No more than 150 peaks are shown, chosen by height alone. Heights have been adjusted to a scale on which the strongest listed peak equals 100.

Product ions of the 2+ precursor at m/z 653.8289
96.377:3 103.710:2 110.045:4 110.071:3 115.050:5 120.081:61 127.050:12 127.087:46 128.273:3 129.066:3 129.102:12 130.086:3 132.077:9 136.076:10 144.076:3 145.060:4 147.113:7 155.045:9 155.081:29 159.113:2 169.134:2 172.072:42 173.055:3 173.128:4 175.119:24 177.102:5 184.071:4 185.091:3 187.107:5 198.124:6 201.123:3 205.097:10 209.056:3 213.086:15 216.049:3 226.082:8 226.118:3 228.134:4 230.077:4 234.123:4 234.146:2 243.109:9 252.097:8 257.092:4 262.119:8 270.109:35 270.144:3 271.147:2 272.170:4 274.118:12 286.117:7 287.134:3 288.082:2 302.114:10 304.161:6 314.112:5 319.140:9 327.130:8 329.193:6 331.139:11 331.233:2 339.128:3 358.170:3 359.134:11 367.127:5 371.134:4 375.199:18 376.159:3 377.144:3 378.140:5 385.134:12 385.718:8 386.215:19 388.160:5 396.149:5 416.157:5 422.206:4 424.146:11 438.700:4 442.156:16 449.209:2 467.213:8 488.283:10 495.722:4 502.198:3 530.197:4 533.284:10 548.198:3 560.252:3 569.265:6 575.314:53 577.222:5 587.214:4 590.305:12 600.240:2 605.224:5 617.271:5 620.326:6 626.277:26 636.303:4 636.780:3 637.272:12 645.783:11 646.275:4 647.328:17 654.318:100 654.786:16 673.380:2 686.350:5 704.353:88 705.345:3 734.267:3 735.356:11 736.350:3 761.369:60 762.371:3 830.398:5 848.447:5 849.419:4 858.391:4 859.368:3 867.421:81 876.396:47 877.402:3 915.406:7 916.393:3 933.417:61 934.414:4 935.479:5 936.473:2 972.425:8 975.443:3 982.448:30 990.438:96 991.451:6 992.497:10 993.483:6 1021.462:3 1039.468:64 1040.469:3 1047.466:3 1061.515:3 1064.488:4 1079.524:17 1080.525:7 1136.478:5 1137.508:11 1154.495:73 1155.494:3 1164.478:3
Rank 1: AGVSGSLN[+0.9840]SSDLAK
Probability: 0.80
Competing matches: none close
Measured neutral mass: 1305.643 Da
Peak labels: b2 129.066; y1-18 129.102; y1-17 130.086; y1 147.113; y2-17 201.123; b3 228.134; y3 331.233; y5 533.284; y6 620.326; y7 735.356; y8 848.447; y9 935.479; y10 992.497; y11-18 1061.515; y11 1079.524; y11 M+1 1080.525

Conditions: Sample species: Segatella baroniae B14. Digestion was done with trypsin. Which instrument and fragmentation? Q Exactive HF and HCD.